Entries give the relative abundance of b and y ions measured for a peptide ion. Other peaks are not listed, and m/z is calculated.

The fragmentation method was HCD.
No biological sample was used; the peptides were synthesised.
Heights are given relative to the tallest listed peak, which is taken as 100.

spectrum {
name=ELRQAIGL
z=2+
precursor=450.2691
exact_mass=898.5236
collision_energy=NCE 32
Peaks
132.1019  58 "y1"
189.1234  80 "y2"
243.1339  1 "b2"
299.6690  5 "b5^2"
302.2074  3 "y3"
399.2350  11 "b3"
527.2936  15 "b4"
598.3307  100 "b5"
657.4042  11 "y6"
711.4148  58 "b6"
768.4363  30 "b7"
770.4883  2 "y7"
}

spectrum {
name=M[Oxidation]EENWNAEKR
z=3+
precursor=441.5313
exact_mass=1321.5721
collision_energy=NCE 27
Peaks
152.1106  5 "y2^2"
175.1190  24 "y1"
216.6319  4 "y3^2"
252.1505  26 "y4^2"
277.0853  19 "b2"
303.2139  28 "y2"
309.1719  30 "y5^2"
402.2116  31 "y6^2"
406.1279  10 "b3"
432.2565  53 "y3"
459.2330  54 "y7^2"
503.2936  100 "y4"
520.1708  16 "b4"
523.7543  90 "y8^2"
588.2756  55 "y9^2"
617.3365  54 "y5"
706.2501  8 "b5"
803.4158  10 "y6"
917.4588  3 "y7"
}

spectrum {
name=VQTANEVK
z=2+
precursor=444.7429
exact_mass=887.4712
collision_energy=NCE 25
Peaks
147.1128  7 "y1"
228.1343  44 "b2"
246.1812  5 "y2"
329.1819  4 "b3"
395.2087  14 "y7^2"
560.3038  11 "y5"
661.3515  100 "y6"
789.4101  6 "y7"
}

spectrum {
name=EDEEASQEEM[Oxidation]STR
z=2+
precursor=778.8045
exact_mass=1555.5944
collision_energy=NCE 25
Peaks
175.1190  9 "y1"
245.0768  11 "b2"
363.1987  16 "y3"
374.1194  15 "b3"
448.6925  7 "y7^2"
503.1620  20 "b4"
510.2341  18 "y4"
574.1991  20 "b5"
639.2767  31 "y5"
656.7697  11 "y11^2"
661.2311  7 "b6"
768.3193  38 "y6"
789.2897  8 "b7"
896.3778  29 "y7"
918.3323  10 "b8"
983.4099  100 "y8"
1054.4470  61 "y9"
1183.4895  21 "y10"
1312.5321  6 "y11"
}

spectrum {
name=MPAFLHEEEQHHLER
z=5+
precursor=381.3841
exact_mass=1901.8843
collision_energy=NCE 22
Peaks
175.1190  11 "y1"
277.6559  42 "y4^2"
304.1616  11 "y2"
346.1854  16 "y5^2"
417.2456  21 "y3"
448.5411  37 "y10^3"
474.7359  5 "y7^2"
486.2358  32 "y11^3"
535.2586  53 "y12^3"
539.2573  16 "y8^2"
554.3045  21 "y4"
558.9376  100 "y13^3"
603.7785  37 "y9^2"
672.3080  16 "y10^2"
728.8500  5 "y11^2"
}

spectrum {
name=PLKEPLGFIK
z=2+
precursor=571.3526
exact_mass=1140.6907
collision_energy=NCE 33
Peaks
147.1128  51 "y1"
211.1441  35 "b2"
260.1969  21 "y2"
339.2391  10 "b3"
466.2842  23 "y8^2"
468.2816  22 "b4"
522.8262  12 "y9^2"
674.4236  100 "y6"
803.4662  52 "y7"
882.5084  10 "b8"
931.5612  83 "y8"
995.5924  12 "b9"
1044.6451  33 "y9"
}